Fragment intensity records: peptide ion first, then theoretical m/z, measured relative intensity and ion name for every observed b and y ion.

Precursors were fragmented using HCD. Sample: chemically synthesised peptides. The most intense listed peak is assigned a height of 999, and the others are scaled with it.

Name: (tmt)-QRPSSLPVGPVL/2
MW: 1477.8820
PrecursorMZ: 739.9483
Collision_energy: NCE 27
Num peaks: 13
328.223 175 y3
385.245 175 y4
449.769 50 b6^2
498.295 100 b7^2
514.330 50 b2
547.830 225 b8^2
576.340 250 b9^2
581.366 225 y6
624.867 175 b10^2
674.401 999 b11^2
898.531 200 b6
1094.652 225 b8
1151.673 175 b9

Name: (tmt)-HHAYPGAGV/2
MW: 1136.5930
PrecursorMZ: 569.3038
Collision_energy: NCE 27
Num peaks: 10
175.108 80 y2
369.698 260 b4^2
400.219 999 y5
446.735 230 b6^2
482.254 270 b7^2
504.288 90 b2
510.764 140 b8^2
563.282 120 y6
575.325 320 b3
738.388 909 b4

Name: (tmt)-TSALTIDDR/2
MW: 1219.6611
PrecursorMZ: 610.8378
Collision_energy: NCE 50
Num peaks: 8
175.119 999 y1
290.146 689 y2
331.218 120 b1
405.173 30 y3
418.250 240 b2
489.287 350 b3
602.371 150 b4
703.419 30 b5

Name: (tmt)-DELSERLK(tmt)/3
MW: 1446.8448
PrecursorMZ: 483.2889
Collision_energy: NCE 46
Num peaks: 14
323.234 90 y3^2
345.197 539 b1
376.276 599 y1
387.755 20 y4^2
431.271 30 y5^2
474.240 999 b2
480.253 60 b6^2
487.813 70 y6^2
489.360 400 y2
552.335 80 y7^2
587.324 370 b3
674.356 230 b4
803.398 140 b5
861.536 20 y5

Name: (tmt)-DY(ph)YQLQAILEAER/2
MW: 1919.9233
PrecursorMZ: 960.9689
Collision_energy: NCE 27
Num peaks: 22
175.119 999 y1
304.162 150 y2
345.197 470 b1
375.199 979 y3
504.241 460 y4
588.227 210 b2
617.325 929 y5
730.409 400 y6
751.290 190 b3
801.446 699 y7
879.349 450 b4
929.505 679 y8
992.433 599 b5
1042.589 360 y9
1120.491 519 b6
1170.648 190 y10
1191.528 450 b7
1304.613 629 b8
1417.697 350 b9
1546.739 360 b10
1576.741 240 y12
1746.819 340 b12